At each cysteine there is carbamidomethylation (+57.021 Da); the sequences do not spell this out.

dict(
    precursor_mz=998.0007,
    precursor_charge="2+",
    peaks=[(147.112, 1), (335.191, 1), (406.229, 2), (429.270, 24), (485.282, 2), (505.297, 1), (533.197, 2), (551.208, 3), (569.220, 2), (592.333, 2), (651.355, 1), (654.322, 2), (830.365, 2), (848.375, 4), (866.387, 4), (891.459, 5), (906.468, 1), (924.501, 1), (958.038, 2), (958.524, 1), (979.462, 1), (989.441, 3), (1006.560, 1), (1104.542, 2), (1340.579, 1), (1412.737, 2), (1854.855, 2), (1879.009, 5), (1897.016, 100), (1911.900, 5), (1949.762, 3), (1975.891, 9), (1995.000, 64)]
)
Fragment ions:
147.112,y1 +K
335.191,y3 +ST
406.229,y4 +A
505.297,y5 +V
891.459,y9
485.282,b4
1104.542,b9
1412.737,y14-H3PO4
651.355,b6-H3PO4
1006.560,b9-H3PO4
1995.000,precursor
Best hit: LSRQPS(+79.97)IELPSMAVASTK
P(correct): 80%
Measured neutral mass: 1993.987 Da

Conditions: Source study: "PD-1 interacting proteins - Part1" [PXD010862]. Species: Mus musculus. Conditions of this sample: material: CD4+ effector T cells; extract: Strep-Tactin affinity purification of PD-1 complexes. The sample was digested using trypsin. Spectra were acquired on Orbitrap Fusion Lumos. Fragment m/z values are singly charged equivalents where a charge could be assigned, and as recorded otherwise.